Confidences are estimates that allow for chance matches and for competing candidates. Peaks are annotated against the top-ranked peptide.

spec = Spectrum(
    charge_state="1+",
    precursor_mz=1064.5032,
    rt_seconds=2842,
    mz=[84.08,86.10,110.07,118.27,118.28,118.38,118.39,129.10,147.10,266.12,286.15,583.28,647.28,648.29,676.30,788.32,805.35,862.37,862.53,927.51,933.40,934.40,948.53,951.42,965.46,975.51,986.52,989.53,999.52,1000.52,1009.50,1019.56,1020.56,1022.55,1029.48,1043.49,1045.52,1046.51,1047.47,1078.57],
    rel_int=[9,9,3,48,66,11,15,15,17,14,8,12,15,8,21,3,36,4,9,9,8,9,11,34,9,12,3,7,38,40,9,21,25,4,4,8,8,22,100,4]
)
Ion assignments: 86.10 (imm(L/I)) | 286.15 (b2) | 676.30 (b5) | 788.32 (b6-NH3) | 805.35 (b6) | 862.37 (b7) | 933.40 (b8) | 1047.47 (precursor-NH3)
Match: REFNEEGAL (98%)
PTMs: none
Error: +2.3 ppm
Explained intensity: 27%
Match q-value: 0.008
Protein: Heterogeneous nuclear ribonucleoprotein R (HNRNPR, O43390)
Protein positions: 69-77
Taxon: Homo sapiens
Neutral mass: 1063.496 Da

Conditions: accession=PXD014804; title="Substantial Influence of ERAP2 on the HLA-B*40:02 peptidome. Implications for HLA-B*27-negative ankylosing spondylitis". Material from Homo sapiens was analysed. These peptides were analyzed without prior protease digestion. Mass spectrometer Q Exactive, fragmentation HCD.